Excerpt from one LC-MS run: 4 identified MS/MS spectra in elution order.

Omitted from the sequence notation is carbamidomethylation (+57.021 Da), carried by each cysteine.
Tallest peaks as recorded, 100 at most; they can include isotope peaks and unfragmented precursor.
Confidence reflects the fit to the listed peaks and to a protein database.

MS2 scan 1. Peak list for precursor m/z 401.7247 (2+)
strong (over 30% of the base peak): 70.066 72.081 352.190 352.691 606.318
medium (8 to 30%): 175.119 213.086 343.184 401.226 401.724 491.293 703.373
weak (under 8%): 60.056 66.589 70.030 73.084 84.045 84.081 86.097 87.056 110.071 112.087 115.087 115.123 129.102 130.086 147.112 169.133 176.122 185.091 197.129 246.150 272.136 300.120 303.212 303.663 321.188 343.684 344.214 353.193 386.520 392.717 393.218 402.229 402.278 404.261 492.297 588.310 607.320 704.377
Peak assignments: y1 +R (175.119), y2 +K (303.212), y3 +T (404.261), y4 +S (491.293), y4++ (246.150), y5 +D (606.318), y5++ (303.663), y6 +P (703.373), y6++ (352.190), b2 +VP (197.129), y5-H2O (588.310), y6-H2O++ (343.184), a2 (169.133), prec-H2O++ (392.717), prec++ (401.724), int PD-CO (185.091), int PD (213.086), int PDS (300.120), imm P (70.066), imm V (72.081), imm K-NH3 (84.081), imm R-NH3 (112.087), imm V isotope (73.084), y1 isotope (176.122), y6-H2O++ isotope (343.684), y6++ isotope (352.691), y6++ 2nd isotope (353.193), prec-H2O++ isotope (393.218), prec++ isotope (402.229), y4 isotope (492.297), y5 isotope (607.320), y6 isotope (704.377)
Candidate sequences: {"VPDSTKR": 0.99}
PTMs: none
Precursor error: +0.5 ppm
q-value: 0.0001

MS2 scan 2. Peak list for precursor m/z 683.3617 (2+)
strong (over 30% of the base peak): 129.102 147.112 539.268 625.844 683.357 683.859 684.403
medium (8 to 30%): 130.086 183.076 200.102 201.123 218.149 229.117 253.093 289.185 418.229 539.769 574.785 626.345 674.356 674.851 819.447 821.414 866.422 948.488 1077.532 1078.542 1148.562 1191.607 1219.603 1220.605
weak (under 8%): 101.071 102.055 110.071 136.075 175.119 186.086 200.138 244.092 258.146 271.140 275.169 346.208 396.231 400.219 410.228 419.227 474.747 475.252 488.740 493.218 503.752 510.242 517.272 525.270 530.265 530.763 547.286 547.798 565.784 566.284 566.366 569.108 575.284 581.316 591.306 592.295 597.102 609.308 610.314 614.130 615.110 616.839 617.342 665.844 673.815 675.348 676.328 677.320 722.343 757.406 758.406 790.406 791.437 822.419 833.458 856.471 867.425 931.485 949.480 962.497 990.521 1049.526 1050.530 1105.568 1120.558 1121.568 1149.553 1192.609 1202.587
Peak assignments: y1 +K (147.112), y2 +A (218.149), y3 +A (289.185), y4 +E (418.229), y7 +PIE (757.406), y8 +V (856.471), y11++ +HTR (625.844), b2 +DH (253.093), b4 +TR (510.242), b5 +V (609.308), b7 +PI (819.447), b7++ (410.228), b8 +E (948.488), b8++ (474.747), b9 +E (1077.532), b9++ (539.268), b10 +A (1148.562), b10++ (574.785), b11 +A (1219.603), y1-H2O (129.102), y1-NH3 (130.086), y2-H2O (200.138), y2-NH3 (201.123), y4-H2O (400.219), y11-H2O++ (616.839), b4-NH3 (493.218), b9-H2O++ (530.265), b10-H2O++ (565.784), b11-NH3 (1202.587), a5 (581.316), a11 (1191.607), prec-H2O++ (674.356), prec-NH3++ (674.851), prec++ (683.357), imm E (102.055), imm H (110.071), b8++ isotope (475.252), b9-H2O++ isotope (530.763), b9++ isotope (539.769), b10-H2O++ isotope (566.284), b10++ isotope (575.284), b5 isotope (610.314), y11-H2O++ isotope (617.342), y11++ isotope (626.345), prec-NH3++ isotope (675.348), prec++ isotope (683.859), y7 isotope (758.406), b9 isotope (1078.542), a11 isotope (1192.609), b11 isotope (1220.605)
Candidate sequences: {"DHTRVPIEEAAK": 0.99}
PTMs: none
Precursor error: +2.9 ppm
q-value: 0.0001
Species: Mus musculus

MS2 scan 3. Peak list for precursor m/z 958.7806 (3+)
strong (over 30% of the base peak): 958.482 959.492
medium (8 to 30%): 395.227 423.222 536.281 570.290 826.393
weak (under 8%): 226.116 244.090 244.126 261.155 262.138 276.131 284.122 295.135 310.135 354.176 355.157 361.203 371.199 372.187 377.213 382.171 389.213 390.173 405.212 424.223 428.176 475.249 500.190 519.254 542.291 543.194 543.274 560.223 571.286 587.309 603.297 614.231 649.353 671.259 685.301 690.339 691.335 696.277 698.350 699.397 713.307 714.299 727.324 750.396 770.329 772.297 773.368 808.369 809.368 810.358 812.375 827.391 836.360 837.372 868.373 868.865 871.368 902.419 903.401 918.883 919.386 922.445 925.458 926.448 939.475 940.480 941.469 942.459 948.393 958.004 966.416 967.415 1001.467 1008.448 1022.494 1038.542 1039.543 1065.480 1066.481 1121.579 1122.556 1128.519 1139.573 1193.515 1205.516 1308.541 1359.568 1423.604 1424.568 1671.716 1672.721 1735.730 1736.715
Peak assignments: y2 +DK (262.138), y3 +V (361.203), y4 +N (475.249), y6 +SQ (690.339), y7 +M(+15.99) (837.372), y8 +E (966.416), y9 +V (1065.480), y12 +DDQ (1423.604), y15 +PSQ (1735.730), y15++ (868.373), b7 (727.324), b8 +V (826.393), b9 +L (939.475), b10 +V (1038.542), y2-H2O (244.126), y8-CH4SO (902.419), y8-H2O (948.393), b8-H2O (808.369), b8-NH3 (809.368), b9-NH3 (922.445), b11-H2O (1121.579), b11-NH3 (1122.556), int PAD (284.122), int PSQD (428.176), int PSQDDQ (671.259), b8 isotope (827.391), b9 isotope (940.480), y8 isotope (967.415), b10 isotope (1039.543), y9 isotope (1066.481)
Candidate sequences: {"LPADSENVLVTPSQDDQVEM(+15.99)SQNVDK": 0.99}
PTMs: oxidation on M20
Precursor error: -1.3 ppm
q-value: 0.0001

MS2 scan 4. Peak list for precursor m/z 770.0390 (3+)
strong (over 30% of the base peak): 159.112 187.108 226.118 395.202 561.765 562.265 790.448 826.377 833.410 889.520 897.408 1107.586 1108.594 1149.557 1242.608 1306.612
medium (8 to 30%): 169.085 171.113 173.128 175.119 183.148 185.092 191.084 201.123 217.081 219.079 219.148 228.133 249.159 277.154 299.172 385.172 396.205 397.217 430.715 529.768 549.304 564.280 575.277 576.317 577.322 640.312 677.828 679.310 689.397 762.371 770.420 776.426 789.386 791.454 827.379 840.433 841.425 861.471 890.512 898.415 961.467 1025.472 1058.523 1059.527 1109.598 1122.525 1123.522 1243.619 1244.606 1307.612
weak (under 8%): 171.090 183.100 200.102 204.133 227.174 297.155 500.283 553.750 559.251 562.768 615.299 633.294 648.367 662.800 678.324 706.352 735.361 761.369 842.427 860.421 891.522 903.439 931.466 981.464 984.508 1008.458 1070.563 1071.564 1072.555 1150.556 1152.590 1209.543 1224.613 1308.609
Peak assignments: y1 +R (175.119), y4 +EM(+15.99)L (564.280), y5 +D (679.310), y6 +F (826.377), y7 +A (897.408), y8 +Q (1025.472), y9 +P (1122.525), y9++ (561.765), y10 +S (1209.543), y11 +P (1306.612), b2 +VQ (228.133), b3 +A (299.172), b7 (789.386), b8 +A (860.421), b9 +A (931.466), y4-CH4SO (500.283), y7-CH4SO (833.410), y8-CH4SO (961.467), y8-NH3 (1008.458), y9-CH4SO (1058.523), y9-CH4SO++ (529.768), y11-CH4SO (1242.608), int PQA (297.155), int PQAFD (559.251), y9++ isotope (562.265), y9++ 2nd isotope (562.768), y6 isotope (827.379), y7 isotope (898.415), y9-CH4SO isotope (1059.527), y9 isotope (1123.522), y11-CH4SO isotope (1243.619), y11 isotope (1307.612), y11 2nd isotope (1308.609)
Candidate sequences: {"VQATFQNAAAPSPQAFDEM(+15.99)LR": 0.99}
PTMs: oxidation on M19
Precursor error: -0.1 ppm
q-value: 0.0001
Species: Mus musculus

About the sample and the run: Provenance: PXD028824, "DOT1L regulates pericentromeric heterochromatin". This one is from Mus musculus. The sample: material: embryonic stem cells. The enzyme used for digestion was trypsin. MS/MS acquired on Q Exactive Plus.